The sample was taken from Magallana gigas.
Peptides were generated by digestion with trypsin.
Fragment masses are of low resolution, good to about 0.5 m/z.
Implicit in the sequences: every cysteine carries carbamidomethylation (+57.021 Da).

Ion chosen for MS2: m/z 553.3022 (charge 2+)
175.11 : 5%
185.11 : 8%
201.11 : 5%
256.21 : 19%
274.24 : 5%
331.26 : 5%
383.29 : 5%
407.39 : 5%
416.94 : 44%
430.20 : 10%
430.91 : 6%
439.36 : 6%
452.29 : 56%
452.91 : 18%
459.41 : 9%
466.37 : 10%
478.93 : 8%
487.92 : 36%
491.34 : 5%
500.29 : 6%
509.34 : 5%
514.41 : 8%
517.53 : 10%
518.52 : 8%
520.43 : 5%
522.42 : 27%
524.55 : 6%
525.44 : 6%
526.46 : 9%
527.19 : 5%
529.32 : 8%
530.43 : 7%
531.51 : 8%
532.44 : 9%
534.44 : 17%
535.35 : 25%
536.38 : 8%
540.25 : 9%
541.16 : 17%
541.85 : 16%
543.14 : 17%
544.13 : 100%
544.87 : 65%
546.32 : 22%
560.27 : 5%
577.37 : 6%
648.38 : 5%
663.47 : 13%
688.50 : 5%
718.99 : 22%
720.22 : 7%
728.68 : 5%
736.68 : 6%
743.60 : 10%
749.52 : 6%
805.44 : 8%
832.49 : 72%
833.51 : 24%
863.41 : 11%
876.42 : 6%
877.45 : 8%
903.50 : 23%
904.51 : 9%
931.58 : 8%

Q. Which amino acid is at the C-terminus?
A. Arginine, R.

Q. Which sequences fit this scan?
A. TTAPYIQGVR
Estimated probability: 99%

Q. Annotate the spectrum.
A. 185.11 b2-H2O, 256.21 b3-H2O or y2-H2O, 331.26 y3, 416.94 y7++, 452.29 y8++, 459.41 y4, 534.44 b5, 544.13 prec-H2O++, 832.49 y7, 833.51 y7 iso1, 903.50 y8, 904.51 y8 iso1, 931.58 b9

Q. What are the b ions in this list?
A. b5 and b9.

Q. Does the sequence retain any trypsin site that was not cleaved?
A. No missed sites.

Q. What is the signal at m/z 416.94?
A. m/z 416.94 is due to y7++, that is, the last 7 residues (PYIQGVR), charge 2+.

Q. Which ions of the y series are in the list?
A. y3, y4, y7 and y8.